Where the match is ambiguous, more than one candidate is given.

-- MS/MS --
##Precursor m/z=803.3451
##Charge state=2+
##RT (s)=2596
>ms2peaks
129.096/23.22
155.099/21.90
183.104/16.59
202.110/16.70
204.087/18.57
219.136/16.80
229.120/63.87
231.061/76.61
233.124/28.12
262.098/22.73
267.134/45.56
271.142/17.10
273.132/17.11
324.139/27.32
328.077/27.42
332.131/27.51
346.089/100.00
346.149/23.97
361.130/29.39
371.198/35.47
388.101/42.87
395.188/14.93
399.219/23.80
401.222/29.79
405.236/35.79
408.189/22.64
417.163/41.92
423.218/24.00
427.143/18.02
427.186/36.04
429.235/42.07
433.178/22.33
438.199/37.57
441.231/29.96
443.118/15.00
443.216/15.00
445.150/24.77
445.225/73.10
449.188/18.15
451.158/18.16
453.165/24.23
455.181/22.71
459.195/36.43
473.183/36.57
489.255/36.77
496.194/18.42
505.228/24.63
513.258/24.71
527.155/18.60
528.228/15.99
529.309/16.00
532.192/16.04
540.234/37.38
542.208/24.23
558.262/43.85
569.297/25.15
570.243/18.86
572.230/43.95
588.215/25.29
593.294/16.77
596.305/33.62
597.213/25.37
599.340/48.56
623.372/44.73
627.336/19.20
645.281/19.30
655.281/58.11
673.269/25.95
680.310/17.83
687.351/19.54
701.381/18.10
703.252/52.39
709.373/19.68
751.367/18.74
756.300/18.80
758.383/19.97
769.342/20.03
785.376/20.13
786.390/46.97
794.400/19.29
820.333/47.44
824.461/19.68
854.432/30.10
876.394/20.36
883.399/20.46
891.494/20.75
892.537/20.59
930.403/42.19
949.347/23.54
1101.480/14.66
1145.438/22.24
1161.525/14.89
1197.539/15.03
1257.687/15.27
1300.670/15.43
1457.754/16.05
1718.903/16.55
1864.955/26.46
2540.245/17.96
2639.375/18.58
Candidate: DDDVIDIEDDLDDV
Match confidence: confident, 99%
PTMs: none | Formula: C65H100N14O33 | Calculated mass: 1604.6577 Da | Share of listed intensity explained: 21% | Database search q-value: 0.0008 | Organism: Homo sapiens | Stretches of unproven order: E8-D10, L11-V14
Assigned peaks: y7 820.33, y10 1161.53, b2 231.06, b3 346.09, b4 445.15, b5 558.26, b6 673.27, b10 1145.44, y4-H2O 443.22, b3-H2O 328.08, b4-H2O 427.14, b5-H2O 540.23, b6-H2O 655.28, a4 417.16, a6 645.28

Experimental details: Origin (species): Homo sapiens. Conditions of this sample: run type: fraction series; strain: IHW09063; material: HLA-homozygous B lymphoblastoid cells; medium: RPMI with 15% fetal bovine serum and sodium pyruvate; extract: HLA-DQ-bound peptides (SPVL3 antibody affinity eluate); fraction: RP-HPLC fraction 25. The workflow contained no protease digestion step. MS used: TripleTOF 5600.